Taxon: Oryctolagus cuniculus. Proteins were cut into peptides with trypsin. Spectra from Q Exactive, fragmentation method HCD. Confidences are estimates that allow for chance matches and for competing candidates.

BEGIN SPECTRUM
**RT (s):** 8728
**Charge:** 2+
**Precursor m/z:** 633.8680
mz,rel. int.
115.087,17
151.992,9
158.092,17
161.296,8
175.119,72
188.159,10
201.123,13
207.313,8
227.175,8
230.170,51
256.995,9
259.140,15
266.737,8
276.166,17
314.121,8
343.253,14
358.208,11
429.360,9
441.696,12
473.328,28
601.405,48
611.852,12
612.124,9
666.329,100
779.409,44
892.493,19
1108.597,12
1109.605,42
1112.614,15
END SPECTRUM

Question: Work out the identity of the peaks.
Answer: [(175.119, "y1"), (276.166, "y2"), (601.405, "y5"), (666.329, "b4"), (779.409, "b5"), (892.493, "b6"), (158.092, "y1-NH3"), (259.140, "y2-NH3"), (358.208, "y3-NH3"), (201.123, "int. VT"), (227.175, "int. IL"), (230.170, "whole tag")]

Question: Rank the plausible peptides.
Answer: [+229.1629]-GTYDILVTR (confidence 99%)

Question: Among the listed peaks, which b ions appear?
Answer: b4, b5 and b6.

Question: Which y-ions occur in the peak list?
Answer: y1, y2 and y5.

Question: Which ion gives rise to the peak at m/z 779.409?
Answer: m/z 779.409 is due to b5, that is, the first 5 residues (GTYDI), charge 1+.